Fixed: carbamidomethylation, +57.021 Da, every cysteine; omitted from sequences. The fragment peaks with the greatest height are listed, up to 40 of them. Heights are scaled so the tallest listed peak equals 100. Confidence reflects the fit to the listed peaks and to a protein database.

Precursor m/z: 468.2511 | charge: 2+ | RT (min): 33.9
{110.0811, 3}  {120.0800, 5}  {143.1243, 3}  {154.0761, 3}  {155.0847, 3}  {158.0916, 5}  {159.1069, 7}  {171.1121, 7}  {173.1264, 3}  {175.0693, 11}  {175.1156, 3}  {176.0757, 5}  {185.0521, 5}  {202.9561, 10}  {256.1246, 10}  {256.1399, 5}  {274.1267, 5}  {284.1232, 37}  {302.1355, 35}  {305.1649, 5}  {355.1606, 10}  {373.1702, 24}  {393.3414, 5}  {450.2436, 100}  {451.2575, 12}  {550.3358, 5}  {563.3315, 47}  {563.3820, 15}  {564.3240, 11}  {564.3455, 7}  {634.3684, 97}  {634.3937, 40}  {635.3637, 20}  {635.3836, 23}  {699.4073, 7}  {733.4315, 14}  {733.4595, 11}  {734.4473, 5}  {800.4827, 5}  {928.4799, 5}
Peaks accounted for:
  175.12 y1 +R
  450.24 y4 +GAF
  563.33 y5 +I
  634.37 y6 +A
  733.43 y7 +V
  302.14 b3 +DSV
  373.17 b4 +A
  158.09 y1-NH3
  305.16 y2-NH3
  185.05 b2-H2O
  284.12 b3-H2O
  355.16 b4-H2O
  175.07 a2
  171.11 int VA
  120.08 imm. F
  635.36 y6 isotope
  734.45 y7 isotope
Likeliest peptide: DSVAIGAFR (confidence 0.99)
Modified residues: none; Monoisotopic mass: 934.4872 Da; Precursor error: +0.4 ppm; Backbone bonds with an ion: 5 of 8; Observed mass: 934.488 Da

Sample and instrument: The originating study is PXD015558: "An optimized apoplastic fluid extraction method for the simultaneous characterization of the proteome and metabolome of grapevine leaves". The specimen is from Vitis vinifera. Conditions of this sample: material: leaf apoplastic fluid; extract: apoplastic proteins, methanol/ammonium acetate precipitated, in-gel trypsin digest. The proteins underwent trypsin digestion. Acquired on TripleTOF 6600.